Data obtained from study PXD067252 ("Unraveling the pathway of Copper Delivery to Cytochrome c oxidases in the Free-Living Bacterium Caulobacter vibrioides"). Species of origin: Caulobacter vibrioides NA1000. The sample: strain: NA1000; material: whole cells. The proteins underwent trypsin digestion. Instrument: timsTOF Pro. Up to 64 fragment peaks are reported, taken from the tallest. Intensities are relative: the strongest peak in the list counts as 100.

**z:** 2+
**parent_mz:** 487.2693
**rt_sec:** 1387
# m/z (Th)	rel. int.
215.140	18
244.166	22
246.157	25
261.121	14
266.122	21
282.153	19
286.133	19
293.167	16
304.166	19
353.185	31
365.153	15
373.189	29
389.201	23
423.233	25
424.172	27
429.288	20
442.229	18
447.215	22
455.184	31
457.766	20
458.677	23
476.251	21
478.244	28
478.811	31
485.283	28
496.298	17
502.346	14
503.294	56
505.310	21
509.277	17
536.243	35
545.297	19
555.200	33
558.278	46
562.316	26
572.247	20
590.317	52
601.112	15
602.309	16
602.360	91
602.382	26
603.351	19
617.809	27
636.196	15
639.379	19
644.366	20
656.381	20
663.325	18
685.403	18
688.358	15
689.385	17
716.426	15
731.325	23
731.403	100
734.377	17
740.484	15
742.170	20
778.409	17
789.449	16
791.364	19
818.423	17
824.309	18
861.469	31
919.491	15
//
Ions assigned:
246.16,y2 +AR
503.29,y5 +SVA
602.36,y6 +V
731.40,y7 +E
558.28,b5
485.28,y5-H2O
293.17,y6-NH3²⁺
215.14,a2
First choice: LEEVSVAAR - very high
Elemental formula: C41H72N12O15
Monoisotopic mass: 972.5240 Da
Error: +0.0 ppm
Matched intensity: 24%
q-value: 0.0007
Protein match: Ribokinase (rbsK, A0A0H3C8D6)
Residues: 198-206
Measured neutral mass: 972.524 Da